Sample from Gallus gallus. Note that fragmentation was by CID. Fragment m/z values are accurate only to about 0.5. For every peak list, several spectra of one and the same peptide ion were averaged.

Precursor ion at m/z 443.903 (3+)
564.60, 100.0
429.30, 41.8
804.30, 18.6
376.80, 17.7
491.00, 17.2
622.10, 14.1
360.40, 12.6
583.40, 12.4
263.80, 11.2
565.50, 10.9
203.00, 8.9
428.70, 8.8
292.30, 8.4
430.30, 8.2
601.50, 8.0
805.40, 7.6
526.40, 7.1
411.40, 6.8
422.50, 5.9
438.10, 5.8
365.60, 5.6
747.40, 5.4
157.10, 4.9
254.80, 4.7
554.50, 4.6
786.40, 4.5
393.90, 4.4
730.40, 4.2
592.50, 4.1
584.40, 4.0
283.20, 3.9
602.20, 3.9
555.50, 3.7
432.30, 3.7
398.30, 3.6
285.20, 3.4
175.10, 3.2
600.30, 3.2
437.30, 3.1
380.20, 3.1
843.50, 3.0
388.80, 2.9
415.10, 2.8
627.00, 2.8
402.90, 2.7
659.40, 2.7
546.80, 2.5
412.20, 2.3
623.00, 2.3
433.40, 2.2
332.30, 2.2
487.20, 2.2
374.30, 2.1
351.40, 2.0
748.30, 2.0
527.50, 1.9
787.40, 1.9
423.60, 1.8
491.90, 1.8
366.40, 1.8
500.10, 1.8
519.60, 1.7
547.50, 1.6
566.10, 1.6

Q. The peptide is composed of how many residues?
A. 12 residues long.

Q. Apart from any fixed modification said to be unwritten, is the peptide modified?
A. No reportable modification.

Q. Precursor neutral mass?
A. Neutral mass = 3 × (m/z − 1.00728) = 1328.687 Da.

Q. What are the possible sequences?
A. SDFHLFGPPGKK (confidence 0.99)

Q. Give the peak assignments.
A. y(10)^2 564.60, y(4) 429.30, b(7) 804.30, y(10)^3 376.80, y(9)^2 or b(9)-18^2 491.00, y(11)^2 622.10, y(6) 583.40, y(5)^2 263.80, b(2) 203.00, y(6)^2 292.30, y(4)+i 430.30, b(7)+i 805.40, y(5) 526.40, b(6) 747.40, b(7)-18 786.40, y(7) 730.40, b(11)^2 592.50, y(6)+i 584.40, a(2) 175.10, b(5) 600.30, y(8) 843.50, b(7)^2 402.90, y(3) 332.30, b(4) 487.20, b(6)^2 374.30, b(6)+i 748.30, y(5)+i 527.50, b(7)-18+i 787.40